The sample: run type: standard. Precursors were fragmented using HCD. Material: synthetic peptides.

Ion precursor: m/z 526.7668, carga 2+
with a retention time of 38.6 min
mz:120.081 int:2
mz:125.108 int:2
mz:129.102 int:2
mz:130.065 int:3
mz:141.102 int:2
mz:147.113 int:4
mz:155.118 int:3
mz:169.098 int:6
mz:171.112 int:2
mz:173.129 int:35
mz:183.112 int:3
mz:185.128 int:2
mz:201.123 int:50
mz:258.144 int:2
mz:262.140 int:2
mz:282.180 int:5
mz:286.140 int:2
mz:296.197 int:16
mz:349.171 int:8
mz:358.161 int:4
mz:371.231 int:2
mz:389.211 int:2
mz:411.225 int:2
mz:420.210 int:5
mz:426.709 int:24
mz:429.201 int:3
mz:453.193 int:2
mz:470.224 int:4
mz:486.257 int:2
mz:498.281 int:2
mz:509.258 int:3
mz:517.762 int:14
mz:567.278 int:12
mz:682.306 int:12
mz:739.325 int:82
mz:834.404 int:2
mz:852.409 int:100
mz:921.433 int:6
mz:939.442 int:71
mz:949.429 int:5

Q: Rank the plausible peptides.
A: LSLGDFASDK - 0.99

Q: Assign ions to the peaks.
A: imm. F at 120.081, y1-H2O at 129.102, y1 at 147.113, int(LG) at 171.112, a2 at 173.129, b2-H2O at 183.112, b2 at 201.123, int(SLG) at 258.144, y2 at 262.140, int(LGD) at 286.140, b3-H2O at 296.197, y3 at 349.171, b4 at 371.231, y4 at 420.210, y8++ at 426.709, y9++ at 470.224, b5 at 486.257, prec-H2O++ at 517.762, y5 at 567.278, y6 at 682.306, y7 at 739.325, y8-H2O at 834.404, y8 at 852.409, y9-H2O at 921.433, y9 at 939.442

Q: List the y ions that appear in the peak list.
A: y1, y2, y3, y4, y5, y6, y7, y8 and y9.

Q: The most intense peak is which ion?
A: The peak at m/z 852.409 is assigned to y8, which represents the last 8 residues (LGDFASDK), charge 1+.

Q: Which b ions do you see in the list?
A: b2, b4 and b5.